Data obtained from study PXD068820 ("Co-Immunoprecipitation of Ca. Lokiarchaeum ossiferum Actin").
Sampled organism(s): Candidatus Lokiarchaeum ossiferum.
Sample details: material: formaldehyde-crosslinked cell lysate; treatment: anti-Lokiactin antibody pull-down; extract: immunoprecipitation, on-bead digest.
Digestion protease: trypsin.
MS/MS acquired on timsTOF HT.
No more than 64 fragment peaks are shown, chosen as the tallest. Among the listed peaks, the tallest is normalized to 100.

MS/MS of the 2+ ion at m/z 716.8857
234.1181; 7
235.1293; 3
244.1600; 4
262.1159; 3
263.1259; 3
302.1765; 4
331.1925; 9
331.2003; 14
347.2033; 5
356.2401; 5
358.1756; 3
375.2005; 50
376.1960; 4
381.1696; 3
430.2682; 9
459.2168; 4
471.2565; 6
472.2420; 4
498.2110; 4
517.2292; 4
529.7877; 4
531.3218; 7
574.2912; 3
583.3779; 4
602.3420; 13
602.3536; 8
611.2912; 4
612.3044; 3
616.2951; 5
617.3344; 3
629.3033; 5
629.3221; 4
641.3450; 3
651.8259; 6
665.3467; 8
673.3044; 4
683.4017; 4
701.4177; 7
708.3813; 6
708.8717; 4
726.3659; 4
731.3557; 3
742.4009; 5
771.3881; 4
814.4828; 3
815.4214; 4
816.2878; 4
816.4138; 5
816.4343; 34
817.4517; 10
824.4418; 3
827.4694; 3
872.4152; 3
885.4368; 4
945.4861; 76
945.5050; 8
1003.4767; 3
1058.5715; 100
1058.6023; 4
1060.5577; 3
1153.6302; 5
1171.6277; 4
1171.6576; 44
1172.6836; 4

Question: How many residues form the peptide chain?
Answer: Residues: 13.

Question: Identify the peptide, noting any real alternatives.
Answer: NFIIEDVATVSPK
Certainty: confident, 99%
Could also be: none

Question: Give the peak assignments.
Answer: 262.1159 b_2, 331.2003 y_3, 347.2033 a_3, 358.1756 b_3-NH3, 375.2005 b_3, 430.2682 y_4, 471.2565 b_4-NH3, 529.7877 y_10++, 531.3218 y_5, 602.3536 y_6, 617.3344 b_5, 683.4017 y_7-H2O, 701.4177 y_7, 708.3813 precursor-NH3++, 816.4343 y_8, 885.4368 b_8-NH3, 945.4861 y_9, 1058.5715 y_10, 1153.6302 y_11-H2O, 1171.6576 y_11

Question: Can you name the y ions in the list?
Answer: y3, y4, y5, y6, y7, y8, y9, y10 and y11.